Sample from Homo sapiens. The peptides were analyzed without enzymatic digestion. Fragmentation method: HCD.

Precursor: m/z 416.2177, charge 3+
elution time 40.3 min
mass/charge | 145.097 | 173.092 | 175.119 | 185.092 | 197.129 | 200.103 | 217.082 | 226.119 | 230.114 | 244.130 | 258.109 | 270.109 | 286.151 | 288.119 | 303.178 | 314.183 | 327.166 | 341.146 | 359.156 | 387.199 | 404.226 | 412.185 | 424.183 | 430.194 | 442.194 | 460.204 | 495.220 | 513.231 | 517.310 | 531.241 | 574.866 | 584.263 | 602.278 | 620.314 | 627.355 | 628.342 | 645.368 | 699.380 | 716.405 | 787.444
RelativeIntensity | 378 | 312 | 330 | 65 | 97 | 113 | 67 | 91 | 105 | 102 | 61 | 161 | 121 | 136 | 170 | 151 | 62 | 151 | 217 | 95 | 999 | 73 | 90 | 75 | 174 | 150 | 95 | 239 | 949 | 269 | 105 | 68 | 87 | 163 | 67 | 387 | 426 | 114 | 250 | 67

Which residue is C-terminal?
R, that is, arginine.

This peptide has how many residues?
Residues: 12.

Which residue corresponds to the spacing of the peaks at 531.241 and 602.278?
Observed difference: 71.037. Matching residue: alanine (A). Residue mass: 71.037.

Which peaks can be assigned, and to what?
175.119 y1 | 303.178 y2 | 404.226 y3 | 517.310 y4 | 645.368 y5 | 716.405 y6 | 787.444 y7 | 173.092 b2 | 244.130 b3 | 359.156 b4 | 460.204 b5 | 531.241 b6 | 602.278 b7 | 286.151 y2-NH3 | 387.199 y3-NH3 | 627.355 y5-H2O | 628.342 y5-NH3 | 314.183 y5-H2O²⁺ | 699.380 y6-NH3 | 226.119 b3-H2O | 341.146 b4-H2O | 442.194 b5-H2O | 513.231 b6-H2O | 584.263 b7-H2O | 145.097 a2 | 200.103 internal AQ | 217.082 internal DT | 230.114 internal TQ | 258.109 internal AAD | 270.109 internal ADT-H2O | 288.119 internal ADT

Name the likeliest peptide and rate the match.
- TAADTAAQITQR (0.99)

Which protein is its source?
HLA class I histocompatibility antigen, B alpha chain (HLA-B, P01889), residues 158 to 169 (other genes whose proteins hold it: 1).

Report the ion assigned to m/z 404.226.
At m/z 404.226: y3, corresponding to the last 3 residues (TQR), charge 1+.

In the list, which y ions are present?
y1, y2, y3, y4, y5, y6 and y7.